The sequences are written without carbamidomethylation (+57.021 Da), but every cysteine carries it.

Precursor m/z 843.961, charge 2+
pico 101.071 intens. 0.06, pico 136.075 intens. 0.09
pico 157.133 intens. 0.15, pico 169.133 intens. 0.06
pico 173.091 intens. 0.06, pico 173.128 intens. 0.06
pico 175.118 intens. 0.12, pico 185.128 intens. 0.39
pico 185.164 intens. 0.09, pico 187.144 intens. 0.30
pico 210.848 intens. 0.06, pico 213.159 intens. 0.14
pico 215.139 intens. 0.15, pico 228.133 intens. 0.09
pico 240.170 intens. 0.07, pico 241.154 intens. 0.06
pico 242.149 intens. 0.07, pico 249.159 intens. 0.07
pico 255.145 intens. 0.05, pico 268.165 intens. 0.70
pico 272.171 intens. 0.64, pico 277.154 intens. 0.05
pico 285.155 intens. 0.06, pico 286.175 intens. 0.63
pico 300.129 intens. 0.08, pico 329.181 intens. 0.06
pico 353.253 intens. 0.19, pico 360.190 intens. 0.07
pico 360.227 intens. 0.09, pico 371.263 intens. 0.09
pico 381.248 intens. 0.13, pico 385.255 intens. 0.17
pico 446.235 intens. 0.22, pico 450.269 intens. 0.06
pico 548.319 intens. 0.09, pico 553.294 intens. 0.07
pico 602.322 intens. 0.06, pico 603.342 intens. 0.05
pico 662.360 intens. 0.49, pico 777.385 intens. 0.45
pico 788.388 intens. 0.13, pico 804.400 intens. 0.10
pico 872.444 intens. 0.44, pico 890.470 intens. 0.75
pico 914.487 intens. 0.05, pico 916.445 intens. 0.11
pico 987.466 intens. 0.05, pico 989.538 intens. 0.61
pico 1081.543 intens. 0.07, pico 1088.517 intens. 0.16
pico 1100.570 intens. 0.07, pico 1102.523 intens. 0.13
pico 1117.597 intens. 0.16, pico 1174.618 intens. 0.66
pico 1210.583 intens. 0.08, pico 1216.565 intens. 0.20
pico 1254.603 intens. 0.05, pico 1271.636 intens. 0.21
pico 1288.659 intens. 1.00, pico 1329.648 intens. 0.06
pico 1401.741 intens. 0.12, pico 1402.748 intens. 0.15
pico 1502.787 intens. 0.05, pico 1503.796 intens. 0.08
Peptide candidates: unknown
Precursor neutral mass: 1685.907 Da

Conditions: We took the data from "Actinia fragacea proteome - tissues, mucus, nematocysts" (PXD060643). The sample analysed here came from Actinia fragacea. The digesting enzyme was trypsin. The instrument was Q Exactive HF.